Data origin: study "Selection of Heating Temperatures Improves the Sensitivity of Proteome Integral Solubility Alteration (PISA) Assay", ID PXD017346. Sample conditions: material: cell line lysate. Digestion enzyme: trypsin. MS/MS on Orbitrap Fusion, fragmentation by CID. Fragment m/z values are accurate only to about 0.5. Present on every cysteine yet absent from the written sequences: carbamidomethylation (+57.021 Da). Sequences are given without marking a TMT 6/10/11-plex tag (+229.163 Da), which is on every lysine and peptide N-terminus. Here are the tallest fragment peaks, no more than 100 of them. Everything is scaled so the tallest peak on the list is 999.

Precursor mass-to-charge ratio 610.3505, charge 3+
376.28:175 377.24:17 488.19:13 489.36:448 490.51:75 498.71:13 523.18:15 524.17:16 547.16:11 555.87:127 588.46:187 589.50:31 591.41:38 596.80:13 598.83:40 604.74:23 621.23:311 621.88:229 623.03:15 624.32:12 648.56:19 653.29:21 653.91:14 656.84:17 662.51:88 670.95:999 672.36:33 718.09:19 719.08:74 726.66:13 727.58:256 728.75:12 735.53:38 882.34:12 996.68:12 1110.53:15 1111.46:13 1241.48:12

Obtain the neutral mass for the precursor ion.
1828.030 Da; that is (m/z − 1.00728) times 3.

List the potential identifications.
TQYIFNNMVLK
Probability: 99%
Close rivals: none

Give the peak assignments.
b9++ (670.95), y2 (489.36), b8++ (621.23), b10++ (727.58), y3 (588.46), y1 (376.28), b7++ (555.87), y2 iso1 (490.51), b4 (735.53), y3 iso1 (589.50), y1 iso1 (377.24), b7 (1110.53), b7 iso1 (1111.46)

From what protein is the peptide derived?
Alpha-mannosidase 2 (MAN2A1, Q16706), residues 192 to 202.